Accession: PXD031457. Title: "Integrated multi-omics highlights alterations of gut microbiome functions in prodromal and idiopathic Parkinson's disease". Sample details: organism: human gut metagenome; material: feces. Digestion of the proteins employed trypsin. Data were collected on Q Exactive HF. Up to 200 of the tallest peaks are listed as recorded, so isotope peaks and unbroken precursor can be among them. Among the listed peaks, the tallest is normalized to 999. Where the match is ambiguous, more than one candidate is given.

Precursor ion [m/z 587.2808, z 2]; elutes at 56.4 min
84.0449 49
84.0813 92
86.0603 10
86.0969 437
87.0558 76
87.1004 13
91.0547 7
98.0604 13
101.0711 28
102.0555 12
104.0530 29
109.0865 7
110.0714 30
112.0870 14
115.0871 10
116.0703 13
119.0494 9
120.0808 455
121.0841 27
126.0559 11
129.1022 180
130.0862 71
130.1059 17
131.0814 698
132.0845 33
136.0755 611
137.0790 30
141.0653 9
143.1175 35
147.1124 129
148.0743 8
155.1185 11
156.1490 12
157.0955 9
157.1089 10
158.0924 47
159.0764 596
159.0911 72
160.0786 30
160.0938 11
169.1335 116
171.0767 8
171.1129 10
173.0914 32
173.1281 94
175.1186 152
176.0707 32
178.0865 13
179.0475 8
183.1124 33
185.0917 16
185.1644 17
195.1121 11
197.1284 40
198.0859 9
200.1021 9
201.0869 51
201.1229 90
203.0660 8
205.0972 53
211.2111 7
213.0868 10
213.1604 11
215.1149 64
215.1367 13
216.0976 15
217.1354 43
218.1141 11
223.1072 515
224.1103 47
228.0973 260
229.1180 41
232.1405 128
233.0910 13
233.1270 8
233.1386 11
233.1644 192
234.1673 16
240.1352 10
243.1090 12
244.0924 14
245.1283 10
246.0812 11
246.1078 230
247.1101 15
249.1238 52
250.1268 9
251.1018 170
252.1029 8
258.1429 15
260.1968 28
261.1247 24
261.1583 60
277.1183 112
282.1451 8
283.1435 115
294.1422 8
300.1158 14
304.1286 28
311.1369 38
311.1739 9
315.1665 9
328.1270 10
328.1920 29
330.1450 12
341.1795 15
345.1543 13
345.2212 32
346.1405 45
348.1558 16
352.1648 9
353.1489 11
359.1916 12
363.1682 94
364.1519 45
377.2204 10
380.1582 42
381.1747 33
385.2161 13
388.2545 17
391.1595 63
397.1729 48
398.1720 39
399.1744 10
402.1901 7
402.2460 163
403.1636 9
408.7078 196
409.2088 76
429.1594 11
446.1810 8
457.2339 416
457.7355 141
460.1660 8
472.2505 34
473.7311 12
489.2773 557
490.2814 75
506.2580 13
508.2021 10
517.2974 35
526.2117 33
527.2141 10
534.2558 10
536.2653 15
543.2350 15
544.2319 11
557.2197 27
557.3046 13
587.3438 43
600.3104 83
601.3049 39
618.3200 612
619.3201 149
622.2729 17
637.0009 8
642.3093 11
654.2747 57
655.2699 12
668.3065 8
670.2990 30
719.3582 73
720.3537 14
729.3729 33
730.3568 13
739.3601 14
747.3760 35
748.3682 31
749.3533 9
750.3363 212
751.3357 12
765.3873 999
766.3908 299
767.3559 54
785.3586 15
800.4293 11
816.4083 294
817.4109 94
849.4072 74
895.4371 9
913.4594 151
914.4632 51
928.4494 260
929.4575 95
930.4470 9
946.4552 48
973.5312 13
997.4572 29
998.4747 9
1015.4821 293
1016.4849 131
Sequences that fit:
1. SASYFESGIGR	99%
Formula: C51H76N14O18; Calculated monoisotopic mass: 1172.5462 Da; Intensity explained: 65%; Backbone bonds with an ion: 9 of 10; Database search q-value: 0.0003; Order taken from the database: S1-A2
Fragment annotation:
mz,ion
84.0449,immonium E-H2O
86.0969,immonium L/I
87.1004,immonium L/I 13C
102.0555,immonium E
112.0870,immonium R-NH3
120.0808,immonium F
121.0841,immonium F 13C
131.0814,a2
132.0845,a2 13C
136.0755,immonium Y
137.0790,immonium Y 13C
141.0653,b2-H2O
143.1175,int GI-CO
157.1089,y1-H2O
158.0924,y1-NH3
159.0764,b2
160.0786,b2 13C
171.1129,int GI
175.1186,y1
215.1149,y2-NH3
218.1141,a3
223.1072,int SY-CO
224.1103,int SY-CO 13C
228.0973,b3-H2O
232.1405,y2
233.0910,int SY-H2O
240.1352,int SGI-H2O
246.1078,b3
247.1101,b3 13C
249.1238,int FE-CO
250.1268,int FE-CO 13C
251.1018,int SY
252.1029,int SY 13C
258.1429,int SGI
277.1183,int FE
283.1435,int YF-CO
311.1369,int YF
315.1665,int SGIG
345.2212,y3
346.1405,int FES-H2O
364.1519,int FES
380.1582,int SYF-H2O
385.2161,y4-NH3
391.1595,b4-H2O
398.1720,int SYF
399.1744,int SYF 13C
402.2460,y4
472.2505,y5-NH3
489.2773,y5
490.2814,y5 13C
527.2141,int SYFE
600.3104,y6-H2O
618.3200,y6
619.3201,y6 13C
747.3760,y7-H2O
748.3682,y7-NH3
765.3873,y7
766.3908,y7 13C
928.4494,y8
929.4575,y8 13C
1015.4821,y9
1016.4849,y9 13C